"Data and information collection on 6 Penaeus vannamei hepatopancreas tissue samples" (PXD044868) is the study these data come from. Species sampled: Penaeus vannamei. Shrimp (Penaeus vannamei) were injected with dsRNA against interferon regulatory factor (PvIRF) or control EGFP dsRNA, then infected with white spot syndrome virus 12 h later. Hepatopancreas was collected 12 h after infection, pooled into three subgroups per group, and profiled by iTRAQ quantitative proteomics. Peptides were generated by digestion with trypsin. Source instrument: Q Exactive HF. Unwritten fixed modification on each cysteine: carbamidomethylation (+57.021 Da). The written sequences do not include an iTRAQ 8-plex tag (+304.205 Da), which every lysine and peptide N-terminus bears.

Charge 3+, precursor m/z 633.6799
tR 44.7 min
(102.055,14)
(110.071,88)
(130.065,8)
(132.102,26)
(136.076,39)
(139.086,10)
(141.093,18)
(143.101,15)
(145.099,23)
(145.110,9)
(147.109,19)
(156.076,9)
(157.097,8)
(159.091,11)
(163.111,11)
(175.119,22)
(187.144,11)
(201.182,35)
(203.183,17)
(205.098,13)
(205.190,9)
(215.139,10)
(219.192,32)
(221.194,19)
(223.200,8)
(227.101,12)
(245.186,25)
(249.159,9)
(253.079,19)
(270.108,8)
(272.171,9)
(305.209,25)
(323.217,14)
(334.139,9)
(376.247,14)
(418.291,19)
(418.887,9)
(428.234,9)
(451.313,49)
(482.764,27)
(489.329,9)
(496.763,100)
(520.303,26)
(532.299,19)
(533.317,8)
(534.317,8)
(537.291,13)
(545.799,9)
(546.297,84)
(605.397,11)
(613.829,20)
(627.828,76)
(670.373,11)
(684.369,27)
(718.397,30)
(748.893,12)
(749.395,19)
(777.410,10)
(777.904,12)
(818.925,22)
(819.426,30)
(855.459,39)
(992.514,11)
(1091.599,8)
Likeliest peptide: ALNDHHVYLEGTLL
Probability correct: 99%
Molecular formula: C79[13C]7H135N22[15N]O25
Calculated monoisotopic mass: 1898.0205 Da
Intensity explained: 55%
Bond coverage: 12 of 13
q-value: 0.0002
Observed mass: 1898.018 Da
Peak assignments: 102.055 is Imm-E, 110.071 is Imm-H, 132.102 is y1, 136.076 is Imm-Y, 187.144 is int TL-CO, 215.139 is int TL, 245.186 is y2, 376.247 is b1, 428.234 is b5^2, 489.329 is b2, 496.763 is b6^2, 532.299 is y5, 537.291 is b7-H2O^2, 546.297 is b7^2, 627.828 is b8^2, 684.369 is b9^2, 718.397 is b4, 748.893 is b10^2, 749.395 is b10^2 13C, 777.410 is b11^2, 818.925 is b12-H2O^2, 819.426 is b12-NH3^2, 855.459 is b5, 992.514 is b6, 1091.599 is b7